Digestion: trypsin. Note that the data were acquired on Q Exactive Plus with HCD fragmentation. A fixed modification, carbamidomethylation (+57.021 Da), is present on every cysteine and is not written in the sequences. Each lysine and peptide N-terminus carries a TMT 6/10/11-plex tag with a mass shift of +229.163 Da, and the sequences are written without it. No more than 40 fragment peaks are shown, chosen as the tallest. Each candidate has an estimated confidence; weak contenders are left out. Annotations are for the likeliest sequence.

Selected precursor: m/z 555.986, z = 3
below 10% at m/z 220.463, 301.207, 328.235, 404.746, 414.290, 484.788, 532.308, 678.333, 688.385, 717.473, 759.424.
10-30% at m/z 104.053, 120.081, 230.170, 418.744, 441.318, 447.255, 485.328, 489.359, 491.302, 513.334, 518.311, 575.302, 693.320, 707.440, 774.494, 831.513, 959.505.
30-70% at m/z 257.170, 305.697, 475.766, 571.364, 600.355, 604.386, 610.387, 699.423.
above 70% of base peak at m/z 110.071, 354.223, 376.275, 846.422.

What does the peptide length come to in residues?
11 amino acid residues.

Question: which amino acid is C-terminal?
It is lysine (K).

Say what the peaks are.
imm(M) at 104.053, imm(H) at 110.071, intact tag at 230.170, y2(2+) at 257.170, b1 at 301.207, y3(2+) at 305.697, y4(2+) at 354.223, y1 at 376.275, b2 at 414.290, b3 at 485.328, y2 at 513.334, b4 at 600.355, y3 at 610.387, y4 at 707.440, b6 at 846.422, b7 at 959.505

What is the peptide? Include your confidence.
1. ALADMDLPPHK, 99%
Likely interfering peptide: LIDQHGGILDK (3+, m/z 556.33): y2 at 491.302, b3 at 571.364, y3 at 604.386, b4 at 699.423, y4 at 717.473, y5 at 774.494, y6 at 831.513